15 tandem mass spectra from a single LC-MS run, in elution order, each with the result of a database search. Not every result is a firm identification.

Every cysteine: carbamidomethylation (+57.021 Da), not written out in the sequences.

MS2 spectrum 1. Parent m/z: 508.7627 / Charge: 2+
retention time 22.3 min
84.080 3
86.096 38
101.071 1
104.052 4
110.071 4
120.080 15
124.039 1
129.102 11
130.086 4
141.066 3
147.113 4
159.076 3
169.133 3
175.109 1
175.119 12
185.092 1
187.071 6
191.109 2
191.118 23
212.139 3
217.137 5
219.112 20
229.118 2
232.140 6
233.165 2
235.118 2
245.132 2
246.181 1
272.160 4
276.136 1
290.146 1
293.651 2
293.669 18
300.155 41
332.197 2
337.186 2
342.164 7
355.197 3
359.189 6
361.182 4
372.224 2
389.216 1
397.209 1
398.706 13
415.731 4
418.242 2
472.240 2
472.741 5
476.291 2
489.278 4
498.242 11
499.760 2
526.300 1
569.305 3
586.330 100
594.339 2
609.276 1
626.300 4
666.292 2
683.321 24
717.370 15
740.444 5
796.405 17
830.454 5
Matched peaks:
175.119,y1 +R
290.146,y2 +D
418.242,y3 +K
489.278,y4 +A
586.330,y5 +P
293.669,y5^2+
717.370,y6 +M
359.189,y6^2+
830.454,y7 +L
415.731,y7^2+
187.071,b2 +AD
300.155,b3 +L
569.305,y5-NH3
159.076,a2
272.160,a3
499.760,parent-H2O^2+
217.137,LM-CO internal
229.118,DL internal
245.132,LM internal
84.080,imm K-NH3
86.096,imm L/I
104.052,imm M
What it could be: {"ADLMPAKDR": "almost certain"}
Observed mass: 1015.511 Da

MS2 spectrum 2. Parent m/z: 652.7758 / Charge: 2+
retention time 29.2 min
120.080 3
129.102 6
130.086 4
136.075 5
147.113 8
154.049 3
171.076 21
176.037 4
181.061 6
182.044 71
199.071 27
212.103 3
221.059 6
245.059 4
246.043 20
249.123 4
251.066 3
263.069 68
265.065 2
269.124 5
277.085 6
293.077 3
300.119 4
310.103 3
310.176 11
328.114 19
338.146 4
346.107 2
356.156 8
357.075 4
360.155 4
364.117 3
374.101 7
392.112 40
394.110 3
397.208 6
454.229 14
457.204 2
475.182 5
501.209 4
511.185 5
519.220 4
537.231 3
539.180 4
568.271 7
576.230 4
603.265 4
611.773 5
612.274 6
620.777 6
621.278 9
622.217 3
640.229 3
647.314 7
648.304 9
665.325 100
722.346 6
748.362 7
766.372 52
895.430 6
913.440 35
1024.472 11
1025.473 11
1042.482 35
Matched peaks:
147.113,y1 +K
310.176,y2 +Y
397.208,y3 +S
454.229,y4 +G
568.271,y5 +N
665.325,y6 +P
766.372,y7 +T
913.440,y8 +F
1042.482,y9 +E
263.069,b2 +DM[Oxidation]
392.112,b3 +E
539.180,b4 +F
640.229,b5 +T
129.102,y1-H2O
130.086,y1-NH3
647.314,y6-H2O
648.304,y6-NH3
748.362,y7-H2O
895.430,y8-H2O
1024.472,y9-H2O
199.071,b2-CH4SO
245.059,b2-H2O
328.114,b3-CH4SO
374.101,b3-H2O
475.182,b4-CH4SO
576.230,b5-CH4SO
622.217,b5-H2O
364.117,a3
511.185,a4
620.777,parent-CH4SO^2+
212.103,PN internal
249.123,FT internal
269.124,PNG internal
277.085,M[Oxidation]E internal
356.156,PNGS internal
519.220,PNGSY internal
120.080,imm F
136.075,imm Y
1025.473,y9-H2O isotope
What it could be: {"DM[Oxidation]EFTPNGSYK": "almost certain"}
Observed mass: 1303.537 Da

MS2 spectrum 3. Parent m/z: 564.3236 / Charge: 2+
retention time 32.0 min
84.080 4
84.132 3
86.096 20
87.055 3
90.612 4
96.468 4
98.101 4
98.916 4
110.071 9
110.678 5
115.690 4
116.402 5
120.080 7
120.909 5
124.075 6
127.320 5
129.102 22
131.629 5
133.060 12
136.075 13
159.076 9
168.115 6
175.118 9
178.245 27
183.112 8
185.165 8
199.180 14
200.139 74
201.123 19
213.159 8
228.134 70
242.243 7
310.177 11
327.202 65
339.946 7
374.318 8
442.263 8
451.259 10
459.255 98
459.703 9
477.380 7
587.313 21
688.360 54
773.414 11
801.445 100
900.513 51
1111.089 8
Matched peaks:
459.255,y5
587.313,y7 +GA
688.360,y8 +T
801.445,y9 +L
900.513,y10 +V
228.134,b2 +NL
327.202,b3 +V
129.102,y1-H2O
310.177,b3-NH3
87.055,a1
200.139,a2
159.076,TG internal
185.165,LV-CO internal
213.159,LV internal
84.080,imm K-NH3
86.096,imm L/I
What it could be: {"NLVLTGAPGTGK": "highly likely"}
Observed mass: 1126.633 Da

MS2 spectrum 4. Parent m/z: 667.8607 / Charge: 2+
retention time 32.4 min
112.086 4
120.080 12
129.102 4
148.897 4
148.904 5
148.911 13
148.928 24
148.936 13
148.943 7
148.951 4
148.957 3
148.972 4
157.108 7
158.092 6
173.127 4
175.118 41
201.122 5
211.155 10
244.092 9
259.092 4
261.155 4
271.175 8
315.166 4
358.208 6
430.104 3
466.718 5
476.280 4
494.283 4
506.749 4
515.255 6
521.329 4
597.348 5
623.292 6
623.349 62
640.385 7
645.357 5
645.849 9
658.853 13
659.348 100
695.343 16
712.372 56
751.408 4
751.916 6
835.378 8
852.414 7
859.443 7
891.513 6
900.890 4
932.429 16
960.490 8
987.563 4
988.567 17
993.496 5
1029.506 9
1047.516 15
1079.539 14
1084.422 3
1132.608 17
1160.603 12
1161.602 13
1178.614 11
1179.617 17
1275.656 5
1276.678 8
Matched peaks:
175.118,y1 +R
476.280,y4 +TSI
623.349,y5 +F
852.414,y7 +ND
1079.539,y10 +GGI
1178.614,y11 +V
597.348,b6
712.372,b7 +D
859.443,b8 +F
960.490,b9 +T
1047.516,b10 +S
1160.603,b11 +I
157.108,y1-H2O
158.092,y1-NH3
271.175,y2-NH3
358.208,y3-NH3
1161.602,y11-NH3
695.343,b7-NH3
1029.506,b10-H2O
515.255,b10-H2O^2+
1132.608,a11
658.853,parent-H2O^2+
659.348,parent-NH3^2+
173.127,SI-CO internal
201.122,SI internal
112.086,imm R-NH3
120.080,imm F
What it could be: {"RVGGINDFTSIR": "almost certain"}
Observed mass: 1333.707 Da

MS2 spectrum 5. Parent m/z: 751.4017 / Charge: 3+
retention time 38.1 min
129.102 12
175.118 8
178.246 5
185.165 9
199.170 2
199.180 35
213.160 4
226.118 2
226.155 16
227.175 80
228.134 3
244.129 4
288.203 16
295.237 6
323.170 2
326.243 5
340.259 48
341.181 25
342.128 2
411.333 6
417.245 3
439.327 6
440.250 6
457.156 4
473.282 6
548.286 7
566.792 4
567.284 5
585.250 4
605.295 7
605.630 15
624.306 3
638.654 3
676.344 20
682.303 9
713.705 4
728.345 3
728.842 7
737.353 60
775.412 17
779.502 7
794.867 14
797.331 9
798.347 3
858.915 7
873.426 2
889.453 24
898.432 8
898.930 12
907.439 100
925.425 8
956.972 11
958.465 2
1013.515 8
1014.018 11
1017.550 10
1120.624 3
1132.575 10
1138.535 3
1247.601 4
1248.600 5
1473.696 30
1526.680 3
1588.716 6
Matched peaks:
175.118,y1 +R
288.203,y2 +I
417.245,y3 +E
548.286,y4 +M
676.344,y5 +Q
775.412,y6 +V
889.453,y7 +N
1017.550,y8 +K
1132.575,y9 +D
566.792,y9^2+
1247.601,y10 +D
624.306,y10^2+
1473.696,y12 +PE
737.353,y12^2+
1588.716,y13 +D
794.867,y13^2+
858.915,y14^2+ +K
907.439,y15^2+ +P
956.972,y16^2+ +V
1013.515,y17^2+ +L
713.705,y18^3+ +L
227.175,b2 +LL
340.259,b3 +L
439.327,b4 +V
779.502,b7 +PKD
1120.624,b10 +PED
728.345,y12-H2O^2+
728.842,y12-NH3^2+
898.432,y15-H2O^2+
898.930,y15-NH3^2+
199.180,a2
411.333,a4
185.165,LV-CO internal
213.160,LV internal
226.155,PK internal
228.134,VQ internal
244.129,KD internal
326.243,LLV internal
341.181,PKD internal
342.128,DPE internal
440.250,VPKD internal
457.156,DPED internal
585.250,PEDDK internal
682.303,PKDPED internal
1014.018,y17^2+ isotope
1248.600,y10 isotope
What it could be: {"LLLVPKDPEDDKNVQMEIR": "almost certain"}
Observed mass: 2251.183 Da

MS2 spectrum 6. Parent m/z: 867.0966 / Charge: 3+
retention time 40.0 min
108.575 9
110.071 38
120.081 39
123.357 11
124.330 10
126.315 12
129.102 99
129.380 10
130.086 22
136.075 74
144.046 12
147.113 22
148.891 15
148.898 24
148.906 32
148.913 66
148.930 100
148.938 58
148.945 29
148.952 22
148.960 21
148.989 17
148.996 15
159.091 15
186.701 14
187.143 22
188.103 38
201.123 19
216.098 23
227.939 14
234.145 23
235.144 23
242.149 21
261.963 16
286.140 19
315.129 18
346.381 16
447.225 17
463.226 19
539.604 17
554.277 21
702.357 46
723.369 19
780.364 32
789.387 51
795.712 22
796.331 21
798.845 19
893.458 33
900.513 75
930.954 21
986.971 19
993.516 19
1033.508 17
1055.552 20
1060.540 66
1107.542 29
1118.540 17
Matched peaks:
147.113,y1 +K
234.145,y2 +S
702.357,y6
789.387,y7 +S
1060.540,y10 +GTL
780.364,b7
893.458,b8 +I
447.225,b8^2+
1107.542,b10 +VD
554.277,b10^2+
129.102,y1-H2O
130.086,y1-NH3
286.140,GDI internal
110.071,imm H
120.081,imm F
What it could be: {"KHVENGDIVDFGDIGTLSPSFHSK": "highly likely"}
Observed mass: 2598.268 Da

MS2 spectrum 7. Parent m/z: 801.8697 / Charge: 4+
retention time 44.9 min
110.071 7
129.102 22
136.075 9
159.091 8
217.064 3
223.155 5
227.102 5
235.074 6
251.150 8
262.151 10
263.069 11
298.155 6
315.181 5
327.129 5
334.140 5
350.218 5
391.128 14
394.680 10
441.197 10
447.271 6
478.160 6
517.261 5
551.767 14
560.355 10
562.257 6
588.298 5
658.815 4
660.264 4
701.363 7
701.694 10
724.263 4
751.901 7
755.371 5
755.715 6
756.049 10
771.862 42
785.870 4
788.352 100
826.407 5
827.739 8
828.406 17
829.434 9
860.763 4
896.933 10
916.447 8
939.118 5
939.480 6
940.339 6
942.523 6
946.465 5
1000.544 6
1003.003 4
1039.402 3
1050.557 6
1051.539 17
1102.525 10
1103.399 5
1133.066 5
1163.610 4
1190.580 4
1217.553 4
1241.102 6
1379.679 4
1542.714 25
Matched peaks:
262.151,y2 +SR
562.257,y5 +NGE
788.352,y7 +PE
394.680,y7^2+
916.447,y8 +K
1102.525,y9 +W
551.767,y9^2+
1217.553,y10 +D
658.815,y11^2+ +V
1542.714,y13 +PE
771.862,y13^2+
828.406,y14^2+ +I
896.933,y15^2+ +H
946.465,y16^2+ +V
1003.003,y17^2+ +L
1051.539,y18^2+ +P
701.363,y18^3+
1133.066,y19^2+ +Y
755.715,y19^3+
1190.580,y20^2+ +D
1241.102,y21^2+ +T
827.739,y21^3+
860.763,y22^3+ +V
263.069,b2 +M[Oxidation]D
391.128,b3 +Q
478.160,b4 +S
724.263,b6 +M[Oxidation]V
940.339,b8 +TD
1103.399,b9 +Y
327.129,b3-CH4SO
660.264,b6-CH4SO
1039.402,b9-CH4SO
235.074,a2
785.870,parent-CH4SO^4+
223.155,HI-CO internal
227.102,PE internal
251.150,HI internal
315.181,WK internal
334.140,SM[Oxidation]V internal
350.218,LVH internal
441.197,PEVD internal
447.271,PLVH internal
560.355,PLVHI internal
755.371,PEVDWK internal
110.071,imm H
136.075,imm Y
159.091,imm W
701.694,y18^3+ isotope
756.049,y19^3+ isotope
What it could be: {"M[Oxidation]DQSM[Oxidation]VTDYPLVHIPEVDWKPENGESR": "almost certain"}
Observed mass: 3203.450 Da

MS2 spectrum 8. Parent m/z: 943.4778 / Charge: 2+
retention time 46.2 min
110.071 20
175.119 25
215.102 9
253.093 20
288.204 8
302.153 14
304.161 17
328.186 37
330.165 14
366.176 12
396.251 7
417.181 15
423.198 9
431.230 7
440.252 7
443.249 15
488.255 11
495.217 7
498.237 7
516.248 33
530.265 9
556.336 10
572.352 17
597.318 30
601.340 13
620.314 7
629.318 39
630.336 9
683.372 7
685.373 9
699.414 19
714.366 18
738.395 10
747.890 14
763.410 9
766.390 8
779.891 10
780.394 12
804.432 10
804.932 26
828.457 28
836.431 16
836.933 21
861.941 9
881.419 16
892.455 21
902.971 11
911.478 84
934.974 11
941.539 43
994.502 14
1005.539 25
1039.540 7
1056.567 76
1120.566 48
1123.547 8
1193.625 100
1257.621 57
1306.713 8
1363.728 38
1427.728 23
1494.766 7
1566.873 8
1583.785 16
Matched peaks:
175.119,y1 +R
288.204,y2 +I
763.410,y6
892.455,y7 +E
1005.539,y8 +I
1120.566,y9 +D
1257.621,y10 +H
629.318,y10^2+
1427.728,y12 +GI
714.366,y12^2+
779.891,y13^2+ +M
836.431,y14^2+ +L
215.102,b2 +VD
328.186,b3 +L
516.248,b5 +MG
766.390,b7 +IH
881.419,b8 +D
994.502,b9 +I
1123.547,b10 +E
699.414,y6-CH4SO
828.457,y7-CH4SO
941.539,y8-CH4SO
1056.567,y9-CH4SO
1193.625,y10-CH4SO
597.318,y10-CH4SO^2+
620.314,y10-H2O^2+
1306.713,y11-CH4SO
1363.728,y12-CH4SO
1494.766,y13-CH4SO
747.890,y13-CH4SO^2+
804.432,y14-CH4SO^2+
498.237,b5-H2O
488.255,a5
738.395,a7
911.478,parent-CH4SO^2+
934.974,parent-NH3^2+
302.153,LMG internal
366.176,IHD internal
417.181,DLMG internal
423.198,GIHD internal
495.217,HDIE internal
110.071,imm H
780.394,y13^2+ isotope
836.933,y14^2+ isotope
What it could be: {"VDLMGIHDIETM[Oxidation]NLIR": "almost certain"}
Observed mass: 1884.941 Da

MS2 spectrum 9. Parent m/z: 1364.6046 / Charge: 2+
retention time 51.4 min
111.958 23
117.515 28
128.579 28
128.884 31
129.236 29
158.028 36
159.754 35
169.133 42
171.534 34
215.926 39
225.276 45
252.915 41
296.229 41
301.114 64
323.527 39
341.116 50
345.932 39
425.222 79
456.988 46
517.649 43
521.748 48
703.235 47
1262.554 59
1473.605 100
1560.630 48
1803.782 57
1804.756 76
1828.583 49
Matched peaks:
1473.605,y13
1560.630,y14 +S
1803.782,y17 +AAT
301.114,b3 +NGE
425.222,PMPV internal
What it could be: {"NGESPMPVIAATSPTDCFDAAFAACK": "about even"}
Observed mass: 2727.195 Da

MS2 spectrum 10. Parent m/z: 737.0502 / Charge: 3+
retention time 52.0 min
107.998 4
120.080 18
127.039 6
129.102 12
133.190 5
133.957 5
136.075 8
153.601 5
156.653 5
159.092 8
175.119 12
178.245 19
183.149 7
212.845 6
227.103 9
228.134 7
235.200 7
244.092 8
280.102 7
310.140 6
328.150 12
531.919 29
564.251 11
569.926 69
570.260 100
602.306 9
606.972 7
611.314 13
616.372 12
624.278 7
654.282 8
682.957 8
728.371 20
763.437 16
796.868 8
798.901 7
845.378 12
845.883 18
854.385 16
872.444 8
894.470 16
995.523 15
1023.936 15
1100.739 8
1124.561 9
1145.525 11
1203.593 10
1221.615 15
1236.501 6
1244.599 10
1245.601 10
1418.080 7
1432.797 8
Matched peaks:
616.372,y6
763.437,y7 +F
894.470,y8 +M
995.523,y9 +T
1124.561,y10 +E
1221.615,y11 +P
611.314,y11^2+
129.102,y1-H2O
1203.593,y11-H2O
602.306,y11-H2O^2+
310.140,PET-H2O internal
328.150,PET internal
120.080,imm F
159.092,imm W
What it could be: {"IKNELGWFPETMFAEGIVK": "highly likely"}
Observed mass: 2208.129 Da

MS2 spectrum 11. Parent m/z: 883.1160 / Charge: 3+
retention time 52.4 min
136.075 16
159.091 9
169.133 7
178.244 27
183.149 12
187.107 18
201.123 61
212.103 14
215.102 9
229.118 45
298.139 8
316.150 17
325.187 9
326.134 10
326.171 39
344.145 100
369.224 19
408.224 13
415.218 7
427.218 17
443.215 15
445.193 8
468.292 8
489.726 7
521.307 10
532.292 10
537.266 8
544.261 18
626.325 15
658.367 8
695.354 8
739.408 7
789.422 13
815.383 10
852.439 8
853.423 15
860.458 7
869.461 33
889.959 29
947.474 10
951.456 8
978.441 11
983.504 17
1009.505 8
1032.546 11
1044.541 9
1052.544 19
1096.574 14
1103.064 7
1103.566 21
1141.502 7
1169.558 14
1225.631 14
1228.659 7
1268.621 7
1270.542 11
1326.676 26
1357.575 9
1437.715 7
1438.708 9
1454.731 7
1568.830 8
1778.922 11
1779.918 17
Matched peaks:
408.224,y3 +FNK
521.307,y4 +L
658.367,y5 +H
869.461,y7 +PN
983.504,y8 +N
1225.631,y10 +EI
1326.676,y11 +T
1454.731,y12 +Q
1778.922,y15 +PNL
889.959,y15^2+
947.474,y16^2+ +D
1052.544,y18^2+ +PI
1103.064,y19^2+ +T
229.118,b2 +DL
344.145,b3 +D
443.215,b4 +V
544.261,b5 +T
852.439,y7-NH3
1437.715,y12-NH3
326.134,b3-H2O
201.123,a2
316.150,a3
415.218,a4
187.107,DV-CO internal
212.103,PN internal
215.102,DV internal
325.187,PNL internal
326.171,PID internal
427.218,TPID internal
537.266,PIDPN internal
1438.708,y12-NH3 isotope
1779.918,y15 isotope
What it could be: {"DLDVTPIDPNLQTEINPNHLFNK": "almost certain"}
Observed mass: 2646.326 Da
Probable co-eluting peptide: WTDKVM[Oxidation]ELM[Oxidation]DTVDEWIQEPPR (3+), giving y3 369.224, y5 626.325, y6 739.408, y9 1169.558, y10 1268.621

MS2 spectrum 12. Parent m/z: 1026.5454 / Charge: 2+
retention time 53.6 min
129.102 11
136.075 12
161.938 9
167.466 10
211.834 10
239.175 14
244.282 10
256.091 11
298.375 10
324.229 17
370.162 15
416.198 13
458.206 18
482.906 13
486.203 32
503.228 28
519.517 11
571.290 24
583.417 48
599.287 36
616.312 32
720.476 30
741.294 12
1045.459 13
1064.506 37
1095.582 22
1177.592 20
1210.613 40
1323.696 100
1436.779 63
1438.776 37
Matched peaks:
583.417,y5
720.476,y6 +H
1095.582,y9 +EMD
1210.613,y10 +D
1323.696,y11 +I
1436.779,y12 +I
503.228,b5
616.312,b6 +L
129.102,y1-H2O
486.203,b5-NH3
599.287,b6-NH3
324.229,PLI internal
416.198,GMNL internal
What it could be: {"LSGMNLIIDEMDHPLIIK": "highly likely"}
Observed mass: 2051.076 Da

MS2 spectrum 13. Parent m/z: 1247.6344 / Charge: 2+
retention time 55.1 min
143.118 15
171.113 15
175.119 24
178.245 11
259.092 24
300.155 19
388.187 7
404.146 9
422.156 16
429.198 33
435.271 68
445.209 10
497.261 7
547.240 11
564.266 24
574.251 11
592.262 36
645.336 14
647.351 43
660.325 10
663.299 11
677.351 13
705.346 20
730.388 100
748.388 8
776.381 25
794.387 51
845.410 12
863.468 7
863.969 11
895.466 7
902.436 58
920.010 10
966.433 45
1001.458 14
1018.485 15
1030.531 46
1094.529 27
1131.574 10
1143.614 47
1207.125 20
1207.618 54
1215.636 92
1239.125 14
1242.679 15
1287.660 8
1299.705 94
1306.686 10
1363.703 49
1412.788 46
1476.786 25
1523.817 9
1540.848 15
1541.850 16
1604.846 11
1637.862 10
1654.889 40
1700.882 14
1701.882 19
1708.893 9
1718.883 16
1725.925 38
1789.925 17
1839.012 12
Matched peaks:
175.119,y1 +R
435.271,y3 +FI
647.351,y5 +PD
794.387,y6 +M[Oxidation]
966.433,y8 +GD
1094.529,y9 +K
1207.618,y10 +L
1306.686,y11 +V
1363.703,y12 +G
1476.786,y13 +L
1604.846,y14 +Q
1718.883,y15 +N
1789.925,y16 +A
895.466,y16^2+
171.113,b2 +GL
300.155,b3 +E
429.198,b4 +E
592.262,b5 +Y
705.346,b6 +L
776.381,b7 +A
1018.485,b9 +NQ
1131.574,b10 +L
1287.660,b12 +GV
1700.882,b16
845.410,y7-CH4SO
902.436,y8-CH4SO
1030.531,y9-CH4SO
1143.614,y10-CH4SO
1242.679,y11-CH4SO
645.336,y11-NH3^2+
1299.705,y12-CH4SO
1412.788,y13-CH4SO
730.388,y13-NH3^2+
1540.848,y14-CH4SO
1654.889,y15-CH4SO
1725.925,y16-CH4SO
863.468,y16-CH4SO^2+
1839.012,y17-CH4SO
574.251,b5-H2O
1001.458,b9-NH3
143.118,a2
564.266,a5
677.351,a6
748.388,a7
1215.636,parent-CH4SO^2+
1239.125,parent-NH3^2+
259.092,EE internal
404.146,EEY-H2O internal
422.156,EEY internal
863.969,y16-CH4SO^2+ isotope
1541.850,y14-CH4SO isotope
1701.882,b16 isotope
What it could be: {"GLEEYLANQLGVLKGDM[Oxidation]PDFIR": "almost certain"}
Observed mass: 2493.254 Da

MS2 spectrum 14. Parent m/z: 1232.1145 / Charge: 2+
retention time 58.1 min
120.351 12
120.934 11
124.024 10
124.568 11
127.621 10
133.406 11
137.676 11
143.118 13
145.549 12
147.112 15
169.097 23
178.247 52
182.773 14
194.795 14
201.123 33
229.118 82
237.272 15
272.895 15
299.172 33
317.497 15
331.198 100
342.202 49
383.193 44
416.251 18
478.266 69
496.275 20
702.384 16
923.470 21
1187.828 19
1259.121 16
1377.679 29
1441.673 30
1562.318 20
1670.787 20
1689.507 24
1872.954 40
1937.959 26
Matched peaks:
147.112,y1 +K
331.198,y3 +PS
478.266,y4 +F
923.470,y8
1441.673,y12
229.118,b2 +DL
342.202,b3 +L
702.384,y6-NH3
1377.679,y12-CH4SO
1872.954,y17-CH4SO
201.123,a2
169.097,PA internal
299.172,LGQ internal
383.193,PAVD internal
496.275,PAVDI internal
What it could be: {"DLLGQPAVDIFNQEGM[Oxidation]QIFPSK": "highly likely"}
Observed mass: 2462.214 Da

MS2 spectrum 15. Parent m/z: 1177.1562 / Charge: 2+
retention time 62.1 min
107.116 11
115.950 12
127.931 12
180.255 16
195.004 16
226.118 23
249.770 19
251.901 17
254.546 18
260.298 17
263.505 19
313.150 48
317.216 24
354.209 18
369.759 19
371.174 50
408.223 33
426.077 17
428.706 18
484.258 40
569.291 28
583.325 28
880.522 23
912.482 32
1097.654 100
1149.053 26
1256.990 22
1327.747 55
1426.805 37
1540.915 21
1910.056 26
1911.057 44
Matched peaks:
317.216,y3 +VAK
1097.654,y11
1327.747,y13 +TE
1426.805,y14 +V
1910.056,y18
226.118,b3-H2O
313.150,b4-H2O
371.174,PLC internal
484.258,LPLC internal
569.291,PSALAE internal
583.325,PLCIV internal
1911.057,y18 isotope
What it could be: {"ATASLPLCIVTEPSALAELVVAK": "about even"}
Observed mass: 2352.298 Da

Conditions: The sample material stems from Prevotella intermedia ATCC 25611 = DSM 20706. Conditions of this sample: strain: ATCC 25611. The proteins underwent trypsin digestion. Spectra from Orbitrap Fusion Lumos.